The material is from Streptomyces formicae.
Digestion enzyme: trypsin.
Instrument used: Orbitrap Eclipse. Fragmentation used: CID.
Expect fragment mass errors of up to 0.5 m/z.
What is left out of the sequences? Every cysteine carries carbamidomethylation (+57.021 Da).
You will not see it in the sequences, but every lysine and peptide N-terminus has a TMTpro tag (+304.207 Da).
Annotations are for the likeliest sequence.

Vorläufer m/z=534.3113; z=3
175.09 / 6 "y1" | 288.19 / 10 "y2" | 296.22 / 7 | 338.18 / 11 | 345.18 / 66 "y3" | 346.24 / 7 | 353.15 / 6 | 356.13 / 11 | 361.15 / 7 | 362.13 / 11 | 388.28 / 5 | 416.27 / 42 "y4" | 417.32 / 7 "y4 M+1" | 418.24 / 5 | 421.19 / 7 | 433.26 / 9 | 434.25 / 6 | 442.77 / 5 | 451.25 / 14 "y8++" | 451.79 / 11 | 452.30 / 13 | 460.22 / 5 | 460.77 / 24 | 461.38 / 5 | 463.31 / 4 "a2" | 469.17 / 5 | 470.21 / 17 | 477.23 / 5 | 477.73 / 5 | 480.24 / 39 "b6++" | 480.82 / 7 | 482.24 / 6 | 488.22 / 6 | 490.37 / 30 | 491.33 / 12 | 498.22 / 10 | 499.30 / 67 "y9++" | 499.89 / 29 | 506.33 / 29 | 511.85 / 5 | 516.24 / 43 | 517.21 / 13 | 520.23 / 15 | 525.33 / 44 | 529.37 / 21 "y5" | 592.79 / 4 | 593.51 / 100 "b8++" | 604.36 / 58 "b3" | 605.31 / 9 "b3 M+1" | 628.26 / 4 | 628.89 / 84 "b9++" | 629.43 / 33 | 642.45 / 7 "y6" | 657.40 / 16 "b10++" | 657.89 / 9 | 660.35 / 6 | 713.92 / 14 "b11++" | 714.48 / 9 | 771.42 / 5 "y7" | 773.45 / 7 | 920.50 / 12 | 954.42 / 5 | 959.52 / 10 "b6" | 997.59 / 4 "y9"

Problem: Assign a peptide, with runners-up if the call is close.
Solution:
1. DALPEELLAGIR (very high, 99%)